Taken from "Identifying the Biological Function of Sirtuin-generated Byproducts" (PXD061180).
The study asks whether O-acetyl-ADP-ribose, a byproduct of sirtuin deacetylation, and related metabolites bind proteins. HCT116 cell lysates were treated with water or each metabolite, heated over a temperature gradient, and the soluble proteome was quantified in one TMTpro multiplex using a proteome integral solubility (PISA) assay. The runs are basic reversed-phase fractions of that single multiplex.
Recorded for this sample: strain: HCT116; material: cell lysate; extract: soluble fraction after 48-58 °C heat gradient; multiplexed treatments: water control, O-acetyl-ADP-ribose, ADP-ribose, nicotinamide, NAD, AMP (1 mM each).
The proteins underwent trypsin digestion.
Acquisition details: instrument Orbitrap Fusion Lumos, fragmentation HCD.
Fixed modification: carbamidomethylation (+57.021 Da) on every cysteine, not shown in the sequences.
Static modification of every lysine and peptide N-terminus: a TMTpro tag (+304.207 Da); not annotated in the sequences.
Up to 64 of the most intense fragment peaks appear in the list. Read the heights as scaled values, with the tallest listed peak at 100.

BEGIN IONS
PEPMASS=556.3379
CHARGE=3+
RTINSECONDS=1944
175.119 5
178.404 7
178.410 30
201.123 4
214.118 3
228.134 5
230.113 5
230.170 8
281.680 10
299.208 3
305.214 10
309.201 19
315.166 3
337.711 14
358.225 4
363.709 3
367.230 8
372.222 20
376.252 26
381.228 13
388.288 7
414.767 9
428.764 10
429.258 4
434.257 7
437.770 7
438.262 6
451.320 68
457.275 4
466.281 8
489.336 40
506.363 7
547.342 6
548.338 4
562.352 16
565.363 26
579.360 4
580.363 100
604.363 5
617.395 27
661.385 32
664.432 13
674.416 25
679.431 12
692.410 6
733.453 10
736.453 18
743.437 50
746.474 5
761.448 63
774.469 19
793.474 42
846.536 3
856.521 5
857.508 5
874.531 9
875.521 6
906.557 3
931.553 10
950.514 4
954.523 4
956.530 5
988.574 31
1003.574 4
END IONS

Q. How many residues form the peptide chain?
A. It contains 11 residues.

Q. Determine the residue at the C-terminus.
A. Residue: lysine (K).

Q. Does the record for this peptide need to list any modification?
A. No, there is none to report.

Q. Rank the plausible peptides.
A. ALQGSLGGVEK
Confidence in the match: 99%
Alternatives: -

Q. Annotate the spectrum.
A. 451.320 y1; 580.363 y2; 679.431 y3; 736.453 y4; 793.474 y5; 906.557 y6; 376.252 b1; 489.336 b2; 617.395 b3; 674.416 b4; 761.448 b5; 874.531 b6; 931.553 b7; 988.574 b8; 562.352 y2-H2O; 281.680 y2-H2O++; 743.437 b5-H2O; 856.521 b6-H2O; 857.508 b6-NH3; 733.453 a5; 846.536 a6; 201.123 internal SL; 214.118 internal GGV; 228.134 internal LGG; 315.166 internal GSLG; 305.214 whole tag

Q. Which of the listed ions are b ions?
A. b1, b2, b3, b4, b5, b6, b7 and b8.

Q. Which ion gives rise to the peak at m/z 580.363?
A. What appears at m/z 580.363 is y2, namely the last 2 residues (EK), charge 1+.

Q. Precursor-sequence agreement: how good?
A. Calculated m/z 556.3376 implies an error of +0.5 ppm.